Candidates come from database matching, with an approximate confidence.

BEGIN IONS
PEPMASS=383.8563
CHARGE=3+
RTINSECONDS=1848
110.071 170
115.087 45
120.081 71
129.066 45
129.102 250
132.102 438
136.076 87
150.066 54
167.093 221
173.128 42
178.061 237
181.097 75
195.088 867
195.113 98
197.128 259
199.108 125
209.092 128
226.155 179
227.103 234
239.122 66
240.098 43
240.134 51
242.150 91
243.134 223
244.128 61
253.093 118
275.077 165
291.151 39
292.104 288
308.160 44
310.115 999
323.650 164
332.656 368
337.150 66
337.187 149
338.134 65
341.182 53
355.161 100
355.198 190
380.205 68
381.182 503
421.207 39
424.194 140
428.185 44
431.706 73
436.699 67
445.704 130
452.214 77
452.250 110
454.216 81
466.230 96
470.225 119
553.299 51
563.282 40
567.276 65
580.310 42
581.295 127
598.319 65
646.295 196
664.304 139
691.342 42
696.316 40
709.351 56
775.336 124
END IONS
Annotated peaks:
- 132.102: y1
- 195.088: b2
- 310.115: b3
- 664.304: b6
- 332.656: b6^2
- 381.182: b7^2
- 445.704: b8^2
- 242.150: y2-H2O
- 243.134: y2-NH3
- 292.104: b3-H2O
- 646.295: b6-H2O
- 323.650: b6-H2O^2
- 436.699: b8-H2O^2
- 167.093: a2
- 199.108: internal-EP-CO
- 209.092: internal-EP-H2O
- 226.155: internal-PK
- 227.103: internal-EP
- 253.093: internal-HD
- 337.150: internal-PEQ-H2O
- 337.187: internal-PKE-H2O
- 341.182: internal-DPK
- 355.161: internal-PEQ
- 355.198: internal-PKE
- 452.250: internal-PKEP
- 470.225: internal-DPKE
- 581.295: internal-PKEPE
- 709.351: internal-PKEPEQ
- 110.071: immonium H
Top hit: GHDPKEPEQL
Confidence: confident, 99%
PTMs: none
Formula: C49H76N14O18
Calculated mass: 1148.5462 Da
Error: +0.8 ppm
Bonds covered: 6 of 9
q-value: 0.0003
Taxon: Homo sapiens
Precursor neutral mass: 1148.547 Da

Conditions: Sampled organism(s): Homo sapiens. Sample conditions: extract: HLA-I bound peptides (immunoprecipitation). No protease was added before measurement. Precursors were fragmented using HCD; instrument: Orbitrap Fusion Lumos.